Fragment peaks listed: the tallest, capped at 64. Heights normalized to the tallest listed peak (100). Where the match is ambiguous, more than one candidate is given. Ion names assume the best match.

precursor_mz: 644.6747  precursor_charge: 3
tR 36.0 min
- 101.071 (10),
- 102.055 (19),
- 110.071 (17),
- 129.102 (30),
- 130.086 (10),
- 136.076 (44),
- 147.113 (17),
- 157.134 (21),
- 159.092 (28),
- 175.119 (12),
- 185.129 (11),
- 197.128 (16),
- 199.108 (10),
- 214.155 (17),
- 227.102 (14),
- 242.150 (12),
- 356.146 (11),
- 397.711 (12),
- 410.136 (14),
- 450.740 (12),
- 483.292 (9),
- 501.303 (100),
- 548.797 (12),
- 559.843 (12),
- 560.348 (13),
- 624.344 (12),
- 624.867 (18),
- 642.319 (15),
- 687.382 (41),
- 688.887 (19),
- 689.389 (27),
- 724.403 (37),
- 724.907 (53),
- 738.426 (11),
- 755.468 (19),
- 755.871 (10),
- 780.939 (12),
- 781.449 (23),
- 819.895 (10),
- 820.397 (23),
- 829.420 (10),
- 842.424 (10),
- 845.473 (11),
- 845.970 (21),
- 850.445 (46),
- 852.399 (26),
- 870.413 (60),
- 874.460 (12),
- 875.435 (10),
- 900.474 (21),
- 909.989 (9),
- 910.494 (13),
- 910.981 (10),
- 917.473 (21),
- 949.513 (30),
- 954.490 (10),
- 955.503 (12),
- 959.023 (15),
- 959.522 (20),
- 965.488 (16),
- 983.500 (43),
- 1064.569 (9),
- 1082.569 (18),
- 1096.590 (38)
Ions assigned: 147.113 is y1, 501.303 is y5, 687.382 is y6, 850.445 is y7, 949.513 is y8, 642.319 is b6, 870.413 is b8, 983.500 is b9, 1082.569 is b10, 129.102 is y1-H2O, 130.086 is y1-NH3, 483.292 is y5-H2O, 242.150 is y5-H2O++, 852.399 is b8-H2O, 965.488 is b9-H2O, 102.055 is a1, 842.424 is a8, 955.503 is a9, 199.108 is int EP-CO, 227.102 is int EP, 136.076 is imm. Y, 159.092 is imm. W
First choice: EGGIREPMIVYWPGVTK (good)
Modifications: none
Theoretical neutral mass: 1930.9975 Da
Precursor error: +2.5 ppm
Bonds covered: 7 of 16
Protein: Sulfatase (Amuc_1755, B2UML7)
Residues: 385-401
Precursor neutral mass: 1931.002 Da

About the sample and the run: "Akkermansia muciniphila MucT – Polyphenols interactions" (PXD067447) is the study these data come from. Taxonomy: Akkermansia muciniphila ATCC BAA-835. The sample: strain: MucT (ATCC BAA-835); material: cells; medium: basal medium; treatment: vehicle control; time: 12 h. Enzyme: trypsin. Which instrument and fragmentation? Orbitrap Exploris 480 and HCD.